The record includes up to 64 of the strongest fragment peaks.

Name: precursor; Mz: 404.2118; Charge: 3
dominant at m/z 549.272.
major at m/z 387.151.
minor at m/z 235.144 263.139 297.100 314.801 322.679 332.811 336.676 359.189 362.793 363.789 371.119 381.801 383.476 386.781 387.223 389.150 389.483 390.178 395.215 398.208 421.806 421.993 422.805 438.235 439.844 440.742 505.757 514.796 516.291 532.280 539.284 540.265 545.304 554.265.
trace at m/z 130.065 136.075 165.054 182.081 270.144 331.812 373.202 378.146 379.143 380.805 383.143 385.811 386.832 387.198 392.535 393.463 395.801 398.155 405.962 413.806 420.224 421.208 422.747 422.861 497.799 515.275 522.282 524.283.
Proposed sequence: ISREWTQKY
Estimated confidence: firm, 99%
Modified residues: none; Elemental formula: C55H83N15O16; Precursor error: -0.5 ppm; Intensity explained: 31%; Cleavages seen: 5 of 8; From protein: Ubiquitin-conjugating enzyme E2 D3 (UBE2D3, P61077); Species: Homo sapiens
Explained peaks:
mz,ion
136.08,imm(Y)
182.08,y1
270.14,y4^2+
336.68,b5^2+
387.20,b6^2+
398.21,p-H2O^3+
420.22,y3-H2O
421.21,y3-NH3
438.24,y3
505.76,y7^2+
515.28,b8^2+
539.28,y4
540.27,y8-H2O^2+
549.27,y8^2+

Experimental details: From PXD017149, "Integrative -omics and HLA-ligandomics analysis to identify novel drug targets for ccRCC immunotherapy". The sample under study is from Homo sapiens. Sample conditions: material: tumor tissue; clinical group: clear cell renal cell carcinoma; extract: HLA class I peptides (W6/32 immunoprecipitation). The peptides were not produced by a protease digestion step. Data were collected with CID fragmentation on LTQ Orbitrap.